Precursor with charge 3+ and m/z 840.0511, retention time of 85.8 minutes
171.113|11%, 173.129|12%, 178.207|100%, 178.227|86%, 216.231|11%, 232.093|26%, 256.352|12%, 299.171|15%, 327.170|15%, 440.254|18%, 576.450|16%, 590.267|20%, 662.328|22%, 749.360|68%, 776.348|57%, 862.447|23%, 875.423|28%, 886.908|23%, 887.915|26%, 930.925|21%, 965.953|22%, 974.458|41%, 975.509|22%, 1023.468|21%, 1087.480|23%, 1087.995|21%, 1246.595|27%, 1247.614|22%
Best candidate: SGSIGAADSPENWEK[+114.0429]VWDNWR [90%]
Mods: a diglycine remnant of ubiquitin on K15 | Backbone bonds with an ion: 8 of 20 | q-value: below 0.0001 | Protein: Abasic site processing protein HMCES (HMCES, Q96FZ2) | Taxon: Homo sapiens | Stretches of unproven order: S1-S3, G5-A6, A7-S9, P10-W13, E14-K15, D18-R21
Peak identities: b3 232.093, b4-H2O 327.170, y4 590.267, y5 776.348, y6 875.423, y12^2 886.908, y15^2 1023.468, y17^2 1087.480, y8 1246.595

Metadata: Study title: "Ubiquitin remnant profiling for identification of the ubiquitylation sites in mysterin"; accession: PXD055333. This one is from Homo sapiens. Recorded for this sample: strain: HEK293T; material: cells; genotype: mysterin ATPase mutant (K2426A/K2775A) overexpression; extract: K-ε-GG ubiquitin remnant peptide enrichment. The sample was digested using trypsin. Acquired on Orbitrap Fusion Lumos with HCD.